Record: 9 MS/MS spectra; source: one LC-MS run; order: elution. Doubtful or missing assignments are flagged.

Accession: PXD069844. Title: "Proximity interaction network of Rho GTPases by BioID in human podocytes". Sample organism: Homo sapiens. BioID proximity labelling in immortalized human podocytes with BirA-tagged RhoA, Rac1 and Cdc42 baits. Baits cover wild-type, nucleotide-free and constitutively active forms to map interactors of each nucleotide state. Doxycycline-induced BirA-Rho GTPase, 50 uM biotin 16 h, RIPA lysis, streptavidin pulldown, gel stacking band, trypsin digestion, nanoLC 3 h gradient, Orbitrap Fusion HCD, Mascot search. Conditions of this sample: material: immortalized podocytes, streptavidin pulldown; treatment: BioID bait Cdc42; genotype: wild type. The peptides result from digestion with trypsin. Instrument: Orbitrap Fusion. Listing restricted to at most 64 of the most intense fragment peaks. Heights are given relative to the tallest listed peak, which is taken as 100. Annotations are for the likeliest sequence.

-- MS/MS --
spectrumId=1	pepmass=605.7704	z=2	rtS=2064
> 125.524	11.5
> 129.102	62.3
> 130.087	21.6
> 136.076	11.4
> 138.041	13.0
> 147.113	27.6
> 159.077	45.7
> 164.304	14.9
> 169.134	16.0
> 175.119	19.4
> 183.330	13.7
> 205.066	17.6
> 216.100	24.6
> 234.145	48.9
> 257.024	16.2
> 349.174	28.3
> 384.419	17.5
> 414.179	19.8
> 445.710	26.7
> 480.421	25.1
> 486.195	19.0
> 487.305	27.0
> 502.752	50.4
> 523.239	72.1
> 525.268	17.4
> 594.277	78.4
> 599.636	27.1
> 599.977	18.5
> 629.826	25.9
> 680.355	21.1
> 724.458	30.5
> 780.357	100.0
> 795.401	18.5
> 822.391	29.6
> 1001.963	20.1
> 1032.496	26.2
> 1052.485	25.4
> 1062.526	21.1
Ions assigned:
- y1, 147.113
- y2, 234.145
- y3, 349.174
- y5, 523.239
- y6, 594.277
- y7, 780.357
- y10, 1052.485
- b2, 159.077
- b3, 216.100
- y1-H2O, 129.102
- y1-NH3, 130.087
- y8-H2O 2+, 445.710
Peptide call: TGGSQWASSDSK
Confidence: 99%
Elemental formula: C49H75N15O21; Theoretical neutral mass: 1209.5262 Da; Precursor error: +0.0 ppm

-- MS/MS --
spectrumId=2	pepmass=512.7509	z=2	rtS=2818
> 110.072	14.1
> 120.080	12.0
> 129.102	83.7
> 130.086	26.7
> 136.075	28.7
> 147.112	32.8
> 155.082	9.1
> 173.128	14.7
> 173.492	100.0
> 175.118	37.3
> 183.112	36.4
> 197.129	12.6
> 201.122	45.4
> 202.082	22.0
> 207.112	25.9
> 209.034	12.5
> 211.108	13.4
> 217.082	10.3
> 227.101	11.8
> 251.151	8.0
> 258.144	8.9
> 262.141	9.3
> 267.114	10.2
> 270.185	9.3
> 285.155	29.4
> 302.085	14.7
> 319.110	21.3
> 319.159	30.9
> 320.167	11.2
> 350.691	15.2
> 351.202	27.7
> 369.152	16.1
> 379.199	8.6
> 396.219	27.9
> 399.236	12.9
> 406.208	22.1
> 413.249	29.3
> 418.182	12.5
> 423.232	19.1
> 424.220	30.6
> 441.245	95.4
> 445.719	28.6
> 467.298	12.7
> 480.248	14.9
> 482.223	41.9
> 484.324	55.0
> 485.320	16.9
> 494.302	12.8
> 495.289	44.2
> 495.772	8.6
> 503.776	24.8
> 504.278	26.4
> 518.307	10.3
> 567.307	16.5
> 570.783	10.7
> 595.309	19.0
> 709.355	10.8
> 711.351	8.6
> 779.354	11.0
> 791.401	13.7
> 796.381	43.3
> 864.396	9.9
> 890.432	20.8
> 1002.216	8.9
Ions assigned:
- y1, 147.112
- y2, 262.141
- y3, 319.159
- y4, 482.223
- y5, 595.309
- y6, 709.355
- y7, 796.381
- y1-H2O, 129.102
- y1-NH3, 130.086
- y7-NH3, 779.354
- b2-H2O, 211.108
- a2, 201.122
- imm(Y), 136.075
Peptide call: EVSNIYGDK
Confidence: 99%
Elemental formula: C44H69N11O17; Theoretical neutral mass: 1023.4873 Da; Precursor error: -0.0 ppm

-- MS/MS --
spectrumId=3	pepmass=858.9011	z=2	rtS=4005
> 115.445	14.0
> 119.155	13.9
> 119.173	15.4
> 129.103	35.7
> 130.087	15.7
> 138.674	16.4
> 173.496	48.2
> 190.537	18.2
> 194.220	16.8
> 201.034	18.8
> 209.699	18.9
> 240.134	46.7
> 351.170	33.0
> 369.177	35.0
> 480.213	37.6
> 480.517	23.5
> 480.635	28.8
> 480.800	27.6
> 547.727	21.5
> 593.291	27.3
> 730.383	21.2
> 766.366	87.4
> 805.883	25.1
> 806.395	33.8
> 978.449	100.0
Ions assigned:
- y6, 766.366
- y8, 978.449
- b2, 240.134
- b3, 369.177
- y1-H2O, 129.103
- y1-NH3, 130.087
- b3-H2O, 351.170
- b5-NH3, 593.291
Peptide call: [-17.0265]-QKEIQEPDPTYEEK
Confidence: 90%
Elemental formula: C75H113N17O29; Theoretical neutral mass: 1715.7890 Da; Precursor error: -0.8 ppm

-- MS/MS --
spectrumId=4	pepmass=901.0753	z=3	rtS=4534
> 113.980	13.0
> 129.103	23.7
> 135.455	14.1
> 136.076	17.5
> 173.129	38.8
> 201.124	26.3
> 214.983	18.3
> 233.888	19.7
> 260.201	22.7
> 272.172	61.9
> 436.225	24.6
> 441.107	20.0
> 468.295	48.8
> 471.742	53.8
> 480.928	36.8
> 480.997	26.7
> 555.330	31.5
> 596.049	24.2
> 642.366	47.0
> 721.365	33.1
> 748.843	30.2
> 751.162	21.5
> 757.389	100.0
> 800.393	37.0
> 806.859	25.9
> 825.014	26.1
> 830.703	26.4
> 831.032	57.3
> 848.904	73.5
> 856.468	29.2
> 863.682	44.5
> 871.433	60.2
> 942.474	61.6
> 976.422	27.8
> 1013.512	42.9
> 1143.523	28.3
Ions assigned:
- y2, 272.172
- y4, 468.295
- y5, 555.330
- y6, 642.366
- y7, 757.389
- y8, 856.468
- b7, 800.393
- b8, 871.433
- b8 2+, 436.225
- b9, 942.474
- b9 2+, 471.742
- b10, 1013.512
Peptide call: SRNLEEAAAAEQGGGC[+58.0055]DQVDSSPVPR
Confidence: 90%
Elemental formula: C107H173N35O45S; Theoretical neutral mass: 2700.2045 Da; Precursor error: -0.2 ppm

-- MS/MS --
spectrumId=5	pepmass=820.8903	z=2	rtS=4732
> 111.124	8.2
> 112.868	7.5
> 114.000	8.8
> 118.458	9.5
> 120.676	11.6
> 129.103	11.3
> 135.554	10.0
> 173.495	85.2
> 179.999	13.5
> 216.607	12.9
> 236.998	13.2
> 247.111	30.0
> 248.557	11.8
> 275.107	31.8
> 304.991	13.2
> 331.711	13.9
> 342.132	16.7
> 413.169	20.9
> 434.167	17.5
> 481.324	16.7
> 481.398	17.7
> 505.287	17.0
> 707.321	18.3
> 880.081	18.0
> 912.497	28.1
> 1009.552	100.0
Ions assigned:
- y8, 912.497
- y9, 1009.552
- y9 2+, 505.287
- b2, 275.107
- y1-H2O, 129.103
- a2, 247.111
Peptide call: C[+58.0055]LADGNPPPHFSISK
Confidence: 60%

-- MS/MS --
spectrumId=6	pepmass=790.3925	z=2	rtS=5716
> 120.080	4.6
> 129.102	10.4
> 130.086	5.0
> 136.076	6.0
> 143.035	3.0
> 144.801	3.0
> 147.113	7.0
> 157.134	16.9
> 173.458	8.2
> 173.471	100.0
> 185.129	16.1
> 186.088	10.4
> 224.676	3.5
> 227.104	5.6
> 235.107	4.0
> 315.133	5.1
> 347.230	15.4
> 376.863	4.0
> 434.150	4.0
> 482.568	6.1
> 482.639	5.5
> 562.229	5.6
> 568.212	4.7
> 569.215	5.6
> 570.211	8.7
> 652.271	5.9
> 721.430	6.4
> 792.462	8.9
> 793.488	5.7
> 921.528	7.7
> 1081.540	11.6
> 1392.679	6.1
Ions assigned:
- y1, 147.113
- y3, 347.230
- y6, 721.430
- y7, 792.462
- y9, 1081.540
- b2, 185.129
- y1-H2O, 129.102
- y1-NH3, 130.086
- a2, 157.134
- ANE internal, 315.133
- imm(F), 120.080
Peptide call: AIANEC[+58.0055]QANFISIK
Confidence: 90%
Elemental formula: C68H110N18O23S; Theoretical neutral mass: 1578.7712 Da; Precursor error: -0.5 ppm

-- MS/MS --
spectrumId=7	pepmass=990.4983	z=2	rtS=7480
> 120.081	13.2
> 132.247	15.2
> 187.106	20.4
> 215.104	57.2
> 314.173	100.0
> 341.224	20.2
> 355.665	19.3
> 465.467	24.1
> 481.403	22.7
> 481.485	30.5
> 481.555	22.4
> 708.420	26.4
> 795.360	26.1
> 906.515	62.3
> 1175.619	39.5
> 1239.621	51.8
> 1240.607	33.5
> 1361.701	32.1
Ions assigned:
- y8, 906.515
- y11, 1239.621
- b2, 215.104
- b3, 314.173
- a2, 187.106
Peptide call: DVVLQWGEM[+15.9949]PTSVAYIR
Confidence: 90%
Elemental formula: C89H138N22O27S; Theoretical neutral mass: 1978.9822 Da; Precursor error: -0.1 ppm

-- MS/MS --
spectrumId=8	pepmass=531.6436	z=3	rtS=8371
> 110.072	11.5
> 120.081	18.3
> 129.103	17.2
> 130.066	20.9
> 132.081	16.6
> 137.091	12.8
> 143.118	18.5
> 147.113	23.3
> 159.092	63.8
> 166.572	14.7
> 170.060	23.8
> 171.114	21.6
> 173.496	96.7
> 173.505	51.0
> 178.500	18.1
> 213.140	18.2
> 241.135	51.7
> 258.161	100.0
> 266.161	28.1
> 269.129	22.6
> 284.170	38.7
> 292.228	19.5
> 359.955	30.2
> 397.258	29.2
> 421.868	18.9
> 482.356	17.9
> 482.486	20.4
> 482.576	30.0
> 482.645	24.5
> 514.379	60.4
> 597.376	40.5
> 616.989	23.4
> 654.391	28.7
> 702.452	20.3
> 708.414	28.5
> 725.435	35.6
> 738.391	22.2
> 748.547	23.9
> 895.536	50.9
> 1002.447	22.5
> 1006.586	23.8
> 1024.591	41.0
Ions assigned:
- y1, 147.113
- y2, 284.170
- y3, 397.258
- y5, 597.376
- y6, 725.435
- y8, 895.536
- y9, 1024.591
- y12 2+, 654.391
- y1-H2O, 129.103
- y2-H2O, 266.161
- y6-NH3, 708.414
- y9-H2O, 1006.586
- a2, 258.161
- imm(H), 110.072
- imm(W), 159.092
Peptide call: WVGILEGLQSILHK
Confidence: 99%
Elemental formula: C75H121N19O19; Theoretical neutral mass: 1591.9086 Da; Precursor error: +0.2 ppm

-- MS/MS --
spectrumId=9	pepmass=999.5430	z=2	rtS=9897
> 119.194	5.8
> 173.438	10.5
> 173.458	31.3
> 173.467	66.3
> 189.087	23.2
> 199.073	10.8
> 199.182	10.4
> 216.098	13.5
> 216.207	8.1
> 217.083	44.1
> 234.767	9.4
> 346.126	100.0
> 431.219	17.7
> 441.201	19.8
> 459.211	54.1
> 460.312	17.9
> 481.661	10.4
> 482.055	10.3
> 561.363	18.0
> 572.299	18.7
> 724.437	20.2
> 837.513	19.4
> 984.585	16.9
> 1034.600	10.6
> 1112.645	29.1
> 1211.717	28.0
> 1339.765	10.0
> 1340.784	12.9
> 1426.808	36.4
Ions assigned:
- y4, 460.312
- y5, 561.363
- y6, 724.437
- y7, 837.513
- y8, 984.585
- y9, 1112.645
- y10, 1211.717
- y11, 1339.765
- y12, 1426.808
- b2, 217.083
- b3, 346.126
- b4, 459.211
- b5, 572.299
- b2-H2O, 199.073
- b4-H2O, 441.201
- a2, 189.087
- a4, 431.219
- SQ internal, 216.098
Peptide call: SEELLSQVQFLYTSLLK
Confidence: 99%
Elemental formula: C92H148N20O29; Theoretical neutral mass: 1997.0721 Da; Precursor error: -0.3 ppm